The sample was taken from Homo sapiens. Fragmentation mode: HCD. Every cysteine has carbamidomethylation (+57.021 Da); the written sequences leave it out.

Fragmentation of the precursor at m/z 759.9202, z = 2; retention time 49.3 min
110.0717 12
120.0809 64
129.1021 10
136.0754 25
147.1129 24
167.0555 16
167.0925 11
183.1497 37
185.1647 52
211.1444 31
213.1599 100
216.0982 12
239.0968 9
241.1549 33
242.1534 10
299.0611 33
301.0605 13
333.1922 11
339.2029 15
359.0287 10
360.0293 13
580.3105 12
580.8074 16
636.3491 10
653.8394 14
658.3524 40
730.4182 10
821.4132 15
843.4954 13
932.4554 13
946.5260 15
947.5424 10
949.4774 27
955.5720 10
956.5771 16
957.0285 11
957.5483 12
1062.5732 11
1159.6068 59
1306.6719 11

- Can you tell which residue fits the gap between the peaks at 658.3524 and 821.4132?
  They sit 163.0608 apart, and that matches tyrosine (Y) (residue mass 163.0633).

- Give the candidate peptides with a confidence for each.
  VIFPIQYPDIWK
Assignment confidence: confident, 99%

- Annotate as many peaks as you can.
  m/z 147.11: y1
m/z 333.19: y2
m/z 658.35: y5
m/z 821.41: y6
m/z 949.48: y7
m/z 1062.57: y8
m/z 1159.61: y9
m/z 580.31: y9++
m/z 1306.67: y10
m/z 653.84: y10++
m/z 213.16: b2
m/z 129.10: y1-H2O
m/z 932.46: y7-NH3
m/z 185.16: a2
m/z 183.15: PI-CO internal
m/z 211.14: PI internal
m/z 339.20: PIQ internal
m/z 120.08: imm. F
m/z 136.08: imm. Y
m/z 580.81: y9++ isotope

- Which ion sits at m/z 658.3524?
  m/z 658.3524 is labelled y5, which refers to the last 5 residues (PDIWK), charge 1+.